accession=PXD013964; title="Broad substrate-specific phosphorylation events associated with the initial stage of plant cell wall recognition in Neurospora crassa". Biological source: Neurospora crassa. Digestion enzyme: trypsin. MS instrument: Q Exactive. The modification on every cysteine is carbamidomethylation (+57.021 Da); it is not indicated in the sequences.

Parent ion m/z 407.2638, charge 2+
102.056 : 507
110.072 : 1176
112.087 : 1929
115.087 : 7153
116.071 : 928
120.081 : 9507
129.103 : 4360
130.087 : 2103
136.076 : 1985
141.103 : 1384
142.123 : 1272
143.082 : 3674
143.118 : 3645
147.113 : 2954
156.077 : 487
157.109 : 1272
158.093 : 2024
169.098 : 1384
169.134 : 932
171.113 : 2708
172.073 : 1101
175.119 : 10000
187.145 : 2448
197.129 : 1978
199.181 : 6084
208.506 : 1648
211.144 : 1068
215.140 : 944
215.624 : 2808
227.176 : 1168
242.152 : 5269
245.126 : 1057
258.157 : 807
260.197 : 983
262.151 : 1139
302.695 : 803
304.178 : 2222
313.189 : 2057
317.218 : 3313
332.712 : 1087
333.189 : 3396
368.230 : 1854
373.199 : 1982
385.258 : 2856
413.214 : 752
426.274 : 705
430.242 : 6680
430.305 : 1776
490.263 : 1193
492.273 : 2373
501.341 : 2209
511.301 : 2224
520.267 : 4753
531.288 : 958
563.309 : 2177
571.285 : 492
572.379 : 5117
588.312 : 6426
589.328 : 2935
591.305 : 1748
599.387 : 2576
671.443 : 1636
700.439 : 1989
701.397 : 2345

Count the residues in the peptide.
Residue count: 9.

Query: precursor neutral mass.
Neutral mass: 812.513 Da; formula: (m/z − 1.00728) × 2.

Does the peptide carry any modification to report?
Modifications to report: none.

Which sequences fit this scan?
1) AAVAALGLK	firm, 99%

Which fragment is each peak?
115.09 = a2, 242.15 = b3, 572.38 = y6, 129.10 = y1-H2O, 143.08 = b2, 317.22 = y3, 147.11 = y1, 501.34 = y5, 130.09 = y1-NH3, 313.19 = b4, 430.31 = y4, 671.44 = y7, 260.20 = y2

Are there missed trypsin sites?
No missed sites.

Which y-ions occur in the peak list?
y1, y2, y3, y4, y5, y6 and y7.

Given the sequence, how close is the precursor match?
Taking 407.2633 as the calculated m/z, the error equals +1.3 ppm.